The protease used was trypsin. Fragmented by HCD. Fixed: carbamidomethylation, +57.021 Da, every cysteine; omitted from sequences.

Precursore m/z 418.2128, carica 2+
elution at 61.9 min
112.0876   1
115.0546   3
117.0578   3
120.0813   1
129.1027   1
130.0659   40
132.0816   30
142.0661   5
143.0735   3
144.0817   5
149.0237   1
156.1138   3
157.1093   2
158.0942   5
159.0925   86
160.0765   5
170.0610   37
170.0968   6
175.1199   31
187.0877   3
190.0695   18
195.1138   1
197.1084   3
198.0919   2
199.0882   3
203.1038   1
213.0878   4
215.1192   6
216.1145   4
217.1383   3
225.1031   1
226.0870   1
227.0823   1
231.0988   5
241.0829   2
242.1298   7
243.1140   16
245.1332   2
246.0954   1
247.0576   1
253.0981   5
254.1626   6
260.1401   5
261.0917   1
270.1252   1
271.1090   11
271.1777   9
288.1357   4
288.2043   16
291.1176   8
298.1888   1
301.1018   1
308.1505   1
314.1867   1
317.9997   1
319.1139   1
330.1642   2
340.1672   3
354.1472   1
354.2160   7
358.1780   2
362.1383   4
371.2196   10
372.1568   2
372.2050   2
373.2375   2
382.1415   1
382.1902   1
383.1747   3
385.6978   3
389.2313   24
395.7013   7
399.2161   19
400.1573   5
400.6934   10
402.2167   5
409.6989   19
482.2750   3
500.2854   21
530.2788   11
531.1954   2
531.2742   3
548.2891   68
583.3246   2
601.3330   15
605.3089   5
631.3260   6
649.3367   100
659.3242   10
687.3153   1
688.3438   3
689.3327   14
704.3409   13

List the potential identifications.
1) WTEMIR (confidence 0.90)

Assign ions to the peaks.
y5 at 649.3367, W immonium at 159.0925, y4 at 548.2891, y1 at 175.1199, precursor-NH3 2+ at 409.6989, y2 at 288.2043, y4-H2O at 530.2788, y2-NH3 at 271.1777, y5-H2O at 631.3260, internal TE at 231.0988, y3-NH3 at 402.2167, a2 at 260.1401, y1-NH3 at 158.0942, internal TEM at 362.1383, internal TE-H2O at 213.0878, b2 at 288.1357, internal MI-CO at 217.1383, internal MI at 245.1332, y1-H2O at 157.1093, internal EM at 261.0917, b2-H2O at 270.1252, internal TE-CO at 203.1038, R-NH3 immonium at 112.0876

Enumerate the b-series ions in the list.
b2.